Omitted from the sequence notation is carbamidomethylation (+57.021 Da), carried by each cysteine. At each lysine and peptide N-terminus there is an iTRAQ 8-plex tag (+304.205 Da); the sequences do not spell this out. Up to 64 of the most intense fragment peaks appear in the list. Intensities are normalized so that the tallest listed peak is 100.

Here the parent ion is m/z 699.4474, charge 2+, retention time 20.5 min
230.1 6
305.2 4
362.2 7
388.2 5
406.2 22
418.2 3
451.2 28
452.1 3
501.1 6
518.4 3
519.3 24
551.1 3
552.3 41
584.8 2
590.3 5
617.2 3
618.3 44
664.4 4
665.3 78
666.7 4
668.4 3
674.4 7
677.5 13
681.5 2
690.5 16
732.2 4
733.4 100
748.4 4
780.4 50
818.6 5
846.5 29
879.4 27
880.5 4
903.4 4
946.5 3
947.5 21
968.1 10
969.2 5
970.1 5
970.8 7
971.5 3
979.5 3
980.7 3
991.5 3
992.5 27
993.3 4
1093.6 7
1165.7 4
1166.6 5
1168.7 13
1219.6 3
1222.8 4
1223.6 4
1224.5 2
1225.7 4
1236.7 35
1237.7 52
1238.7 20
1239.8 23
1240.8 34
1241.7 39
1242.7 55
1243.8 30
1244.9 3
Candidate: TLVDITK (leaning); else TIVDLTK (doubtful)
The sequence fits with Ile and with Leu.
Observed mass: 1396.880 Da
Ions assigned (top candidate): b1 406.2, y1 451.2, y1 isotope 452.1, b2 519.3, y2 552.3, a3 590.3, b3 618.3, y3 665.3, precursor-H2O²⁺ 690.5, b4 733.4, y4 780.4, b5 846.5, y5 879.4, y5 isotope 880.5, b6 947.5, y6 992.5, y6 isotope 993.3

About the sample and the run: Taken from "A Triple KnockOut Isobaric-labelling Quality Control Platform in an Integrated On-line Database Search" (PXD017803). This one is from Saccharomyces cerevisiae. Cleaved with trypsin. Fragmentation was done with CID. The fragment scans are low resolution (about ±0.5 m/z).